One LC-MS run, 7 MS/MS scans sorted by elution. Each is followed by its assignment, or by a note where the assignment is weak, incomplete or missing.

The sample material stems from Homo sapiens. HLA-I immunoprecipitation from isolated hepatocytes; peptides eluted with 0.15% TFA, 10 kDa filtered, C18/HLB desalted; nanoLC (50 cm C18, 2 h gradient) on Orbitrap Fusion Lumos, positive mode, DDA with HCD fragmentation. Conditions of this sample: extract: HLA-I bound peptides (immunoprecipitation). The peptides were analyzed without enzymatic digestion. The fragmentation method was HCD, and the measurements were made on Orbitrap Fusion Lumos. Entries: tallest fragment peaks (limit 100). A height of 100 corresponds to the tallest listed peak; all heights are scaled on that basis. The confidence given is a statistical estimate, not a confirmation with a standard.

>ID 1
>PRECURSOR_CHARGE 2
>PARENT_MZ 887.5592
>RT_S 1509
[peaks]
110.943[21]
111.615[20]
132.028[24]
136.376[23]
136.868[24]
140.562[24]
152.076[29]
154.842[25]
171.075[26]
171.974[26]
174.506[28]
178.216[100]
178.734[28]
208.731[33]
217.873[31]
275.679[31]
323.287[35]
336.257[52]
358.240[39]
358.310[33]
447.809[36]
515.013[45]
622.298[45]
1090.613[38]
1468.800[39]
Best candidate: not identified
Measured neutral mass: 1773.104 Da

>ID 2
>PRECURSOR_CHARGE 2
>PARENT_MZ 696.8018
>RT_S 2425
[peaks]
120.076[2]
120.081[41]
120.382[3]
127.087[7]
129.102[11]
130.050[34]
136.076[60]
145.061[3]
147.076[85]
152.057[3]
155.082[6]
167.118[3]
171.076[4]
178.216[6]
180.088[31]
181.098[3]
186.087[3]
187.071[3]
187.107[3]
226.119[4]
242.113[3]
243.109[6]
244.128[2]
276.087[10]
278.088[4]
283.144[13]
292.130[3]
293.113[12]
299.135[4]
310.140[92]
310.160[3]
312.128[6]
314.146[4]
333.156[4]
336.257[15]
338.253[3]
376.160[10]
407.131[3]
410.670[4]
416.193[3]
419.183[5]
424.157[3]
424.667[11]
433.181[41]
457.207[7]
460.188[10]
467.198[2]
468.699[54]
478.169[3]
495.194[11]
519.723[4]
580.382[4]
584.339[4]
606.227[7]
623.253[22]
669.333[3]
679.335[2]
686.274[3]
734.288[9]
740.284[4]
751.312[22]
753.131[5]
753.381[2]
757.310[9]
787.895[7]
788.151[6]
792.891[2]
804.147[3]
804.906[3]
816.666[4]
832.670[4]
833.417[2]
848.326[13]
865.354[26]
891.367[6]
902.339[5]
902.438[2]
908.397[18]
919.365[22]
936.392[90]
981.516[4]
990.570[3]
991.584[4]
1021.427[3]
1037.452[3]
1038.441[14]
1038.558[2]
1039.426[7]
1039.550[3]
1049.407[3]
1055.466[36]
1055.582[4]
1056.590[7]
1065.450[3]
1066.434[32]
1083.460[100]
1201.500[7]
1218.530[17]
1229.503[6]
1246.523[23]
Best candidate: unassigned
Measured neutral mass: 1391.589 Da

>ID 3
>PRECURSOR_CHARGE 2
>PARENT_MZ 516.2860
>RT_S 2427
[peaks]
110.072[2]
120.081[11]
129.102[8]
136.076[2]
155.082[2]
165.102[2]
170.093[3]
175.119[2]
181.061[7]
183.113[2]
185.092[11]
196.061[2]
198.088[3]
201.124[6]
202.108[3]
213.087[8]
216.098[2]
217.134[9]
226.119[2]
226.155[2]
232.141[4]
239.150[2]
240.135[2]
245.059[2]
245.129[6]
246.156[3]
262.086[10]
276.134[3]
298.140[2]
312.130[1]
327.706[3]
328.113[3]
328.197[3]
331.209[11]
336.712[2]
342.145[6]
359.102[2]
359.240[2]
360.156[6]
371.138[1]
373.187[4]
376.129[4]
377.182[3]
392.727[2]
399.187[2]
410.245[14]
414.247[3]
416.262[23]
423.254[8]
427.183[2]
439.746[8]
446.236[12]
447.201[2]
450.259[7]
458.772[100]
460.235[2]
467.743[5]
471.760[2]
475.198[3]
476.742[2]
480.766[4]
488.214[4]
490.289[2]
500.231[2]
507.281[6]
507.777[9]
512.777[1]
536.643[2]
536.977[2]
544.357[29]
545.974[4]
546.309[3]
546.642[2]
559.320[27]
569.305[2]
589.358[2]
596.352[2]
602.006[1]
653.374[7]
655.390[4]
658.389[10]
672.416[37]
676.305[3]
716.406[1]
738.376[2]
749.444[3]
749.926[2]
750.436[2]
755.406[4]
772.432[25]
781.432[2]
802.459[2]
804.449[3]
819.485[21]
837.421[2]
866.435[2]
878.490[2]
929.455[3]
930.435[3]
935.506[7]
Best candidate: DPFQKGLRA, very strong
PTMs: none
Explained intensity: 53%
Backbone bonds with an ion: 8 of 8
Measured neutral mass: 1030.557 Da
Residues the ladder does not order: none
Peak assignments: 120.081 (imm F); 185.092 (a2); 213.087 (b2); 217.134 (int. PF-CO); 245.129 (int. PF); 246.156 (y2); 276.134 (int. FQ); 328.197 (y6-NH3^2+); 336.712 (y6^2+); 342.145 (b3-H2O); 359.240 (y3); 360.156 (b3); 373.187 (int. PFQ); 410.245 (y7^2+); 416.262 (y4); 450.259 (y8-NH3^2+); 458.772 (y8^2+); 471.760 (b8^2+); 488.214 (b4); 507.281 (precursor-H2O^2+); 507.777 (precursor-NH3^2+); 544.357 (y5); 655.390 (y6-NH3); 672.416 (y6); 802.459 (y7-NH3); 819.485 (y7)

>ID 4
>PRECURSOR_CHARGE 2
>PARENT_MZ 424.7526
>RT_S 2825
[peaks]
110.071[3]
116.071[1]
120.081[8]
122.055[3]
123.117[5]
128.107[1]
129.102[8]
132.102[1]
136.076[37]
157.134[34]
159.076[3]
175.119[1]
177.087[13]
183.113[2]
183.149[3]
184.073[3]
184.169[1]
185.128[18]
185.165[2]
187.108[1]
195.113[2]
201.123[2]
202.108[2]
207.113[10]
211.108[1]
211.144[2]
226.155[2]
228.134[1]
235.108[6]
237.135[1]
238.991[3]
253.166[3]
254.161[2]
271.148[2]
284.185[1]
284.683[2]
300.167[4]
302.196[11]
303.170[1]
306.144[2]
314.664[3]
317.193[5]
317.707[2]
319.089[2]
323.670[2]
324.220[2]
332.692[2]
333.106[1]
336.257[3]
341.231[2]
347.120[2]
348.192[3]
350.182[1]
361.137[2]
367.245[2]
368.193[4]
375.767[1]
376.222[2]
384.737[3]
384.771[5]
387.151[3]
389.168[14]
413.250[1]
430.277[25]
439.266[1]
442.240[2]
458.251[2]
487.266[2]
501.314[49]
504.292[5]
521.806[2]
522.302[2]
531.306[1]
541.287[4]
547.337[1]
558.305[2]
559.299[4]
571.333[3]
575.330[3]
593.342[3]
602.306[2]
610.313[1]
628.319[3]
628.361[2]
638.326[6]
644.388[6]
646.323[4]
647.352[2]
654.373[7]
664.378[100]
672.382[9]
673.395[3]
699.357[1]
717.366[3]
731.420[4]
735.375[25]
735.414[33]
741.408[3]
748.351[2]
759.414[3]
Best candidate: LAYAIRAA, strong
PTMs: none
Explained intensity: 56%
Backbone bonds with an ion: 5 of 7
Measured neutral mass: 847.491 Da
Residues the ladder does not order: R6-A8
Peak assignments: 136.076 (imm Y); 157.134 (a2); 185.128 (b2); 207.113 (int. AY-CO); 235.108 (int. AY); 300.167 (y3-NH3); 306.144 (int. AYA); 317.193 (y3); 332.692 (y6^2+); 341.231 (int. AIR); 348.192 (b3); 413.250 (y4-NH3); 430.277 (y4); 501.314 (y5); 504.292 (int. YAIR); 647.352 (y6-NH3); 664.378 (y6); 735.414 (y7)

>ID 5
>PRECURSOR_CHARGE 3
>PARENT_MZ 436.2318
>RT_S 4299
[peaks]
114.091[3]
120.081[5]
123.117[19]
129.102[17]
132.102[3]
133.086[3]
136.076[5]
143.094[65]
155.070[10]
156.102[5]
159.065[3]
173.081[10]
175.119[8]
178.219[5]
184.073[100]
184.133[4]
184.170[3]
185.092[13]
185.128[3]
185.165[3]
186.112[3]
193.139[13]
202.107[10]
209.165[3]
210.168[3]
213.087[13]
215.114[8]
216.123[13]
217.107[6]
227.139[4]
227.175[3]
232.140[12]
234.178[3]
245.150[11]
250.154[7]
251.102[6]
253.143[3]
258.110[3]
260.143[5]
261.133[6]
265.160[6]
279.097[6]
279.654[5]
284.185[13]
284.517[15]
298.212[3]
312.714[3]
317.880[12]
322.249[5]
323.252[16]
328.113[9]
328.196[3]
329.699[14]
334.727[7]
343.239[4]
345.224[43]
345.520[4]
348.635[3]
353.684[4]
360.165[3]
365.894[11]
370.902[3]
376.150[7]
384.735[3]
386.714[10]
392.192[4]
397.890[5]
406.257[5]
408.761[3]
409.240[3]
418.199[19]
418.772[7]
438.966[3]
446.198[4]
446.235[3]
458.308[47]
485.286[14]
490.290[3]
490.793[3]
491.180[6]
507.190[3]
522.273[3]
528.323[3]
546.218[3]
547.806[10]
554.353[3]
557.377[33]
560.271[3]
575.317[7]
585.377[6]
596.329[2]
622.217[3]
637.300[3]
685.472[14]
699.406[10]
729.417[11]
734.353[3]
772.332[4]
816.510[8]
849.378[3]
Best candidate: DPDYMKVILGR, very strong
PTMs: none
Explained intensity: 31%
Backbone bonds with an ion: 10 of 10
Measured neutral mass: 1305.674 Da
Residues the ladder does not order: none
Peak assignments: 136.076 (imm Y); 175.119 (y1); 185.092 (a2); 213.087 (b2); 215.114 (y2-NH3); 232.140 (y2); 328.113 (b3); 328.196 (y3-NH3); 334.727 (y6-NH3^2+); 343.239 (y6^2+); 345.224 (y3); 376.150 (int. PDY); 397.890 (y10^3+); 408.761 (y7^2+); 458.308 (y4); 490.290 (y8^2+); 490.793 (y8^2+ 13C); 491.180 (b4); 507.190 (int. PDYM); 522.273 (int. YMKV); 547.806 (y9^2+); 557.377 (y5); 596.329 (y10^2+); 622.217 (b5); 685.472 (y6); 734.353 (int. PDYMKV); 816.510 (y7); 849.378 (b7)

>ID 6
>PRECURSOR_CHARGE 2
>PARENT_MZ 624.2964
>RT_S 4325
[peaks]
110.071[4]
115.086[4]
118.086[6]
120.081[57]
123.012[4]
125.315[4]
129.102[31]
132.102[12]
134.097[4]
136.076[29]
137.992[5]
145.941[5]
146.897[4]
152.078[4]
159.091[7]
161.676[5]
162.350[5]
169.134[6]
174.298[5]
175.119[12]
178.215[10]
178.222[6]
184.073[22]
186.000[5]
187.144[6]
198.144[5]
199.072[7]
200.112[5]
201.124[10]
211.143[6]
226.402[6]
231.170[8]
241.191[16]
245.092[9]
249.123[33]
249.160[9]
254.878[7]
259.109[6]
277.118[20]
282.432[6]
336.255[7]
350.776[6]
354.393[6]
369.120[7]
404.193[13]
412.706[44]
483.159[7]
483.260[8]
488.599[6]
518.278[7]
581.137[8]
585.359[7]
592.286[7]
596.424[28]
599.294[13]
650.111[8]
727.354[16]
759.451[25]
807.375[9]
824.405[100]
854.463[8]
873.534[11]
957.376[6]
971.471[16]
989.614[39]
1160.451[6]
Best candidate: EFFPQNYFR, strong
PTMs: none
Explained intensity: 44%
Backbone bonds with an ion: 5 of 8
Measured neutral mass: 1246.578 Da
Residues the ladder does not order: E1-F2, N6-F8
Peak assignments: 120.081 (imm F); 136.076 (imm Y); 175.119 (y1); 249.123 (a2); 259.109 (b2-H2O); 277.118 (b2); 404.193 (y6-NH3^2+); 412.706 (y6^2+); 599.294 (y4); 727.354 (y5); 807.375 (y6-NH3); 824.405 (y6); 971.471 (y7)

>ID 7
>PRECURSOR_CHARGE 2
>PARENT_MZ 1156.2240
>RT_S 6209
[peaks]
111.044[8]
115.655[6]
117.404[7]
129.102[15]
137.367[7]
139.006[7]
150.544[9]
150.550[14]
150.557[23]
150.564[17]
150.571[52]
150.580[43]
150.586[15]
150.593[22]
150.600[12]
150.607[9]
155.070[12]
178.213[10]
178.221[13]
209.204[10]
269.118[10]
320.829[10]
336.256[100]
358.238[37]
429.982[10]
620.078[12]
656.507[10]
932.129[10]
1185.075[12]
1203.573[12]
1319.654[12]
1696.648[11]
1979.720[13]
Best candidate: unidentified
Measured neutral mass: 2310.433 Da